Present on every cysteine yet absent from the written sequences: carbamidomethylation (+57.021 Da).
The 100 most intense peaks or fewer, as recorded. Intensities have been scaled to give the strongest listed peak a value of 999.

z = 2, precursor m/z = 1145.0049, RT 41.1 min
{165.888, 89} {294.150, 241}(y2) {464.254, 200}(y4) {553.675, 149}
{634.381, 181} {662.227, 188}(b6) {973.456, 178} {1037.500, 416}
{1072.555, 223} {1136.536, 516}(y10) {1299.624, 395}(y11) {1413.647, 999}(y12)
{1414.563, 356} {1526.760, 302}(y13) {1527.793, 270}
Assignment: TEDSDNTINYVQCDGLAVM(ox)K, 90%
PTMs: oxidation on M19 | Elemental formula: C93H149N25O38S2 | Calculated monoisotopic mass: 2287.9937 Da | Precursor error: +0.7 ppm | Explained intensity: 60% | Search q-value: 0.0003 | Protein: Eukaryotic translation initiation factor 3 subunit H (eIF3h, Q9U9Q4) | Residues: 12-31 | Measured neutral mass: 2287.995 Da | Order not shown by the fragments: T1-N6, V11-L16, A17-V18, M19-K20

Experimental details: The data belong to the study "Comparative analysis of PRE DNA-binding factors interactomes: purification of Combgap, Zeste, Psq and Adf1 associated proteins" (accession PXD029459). The biological material was derived from Drosophila melanogaster. Digest: trypsin. The instrument in this experiment was Orbitrap Fusion Lumos.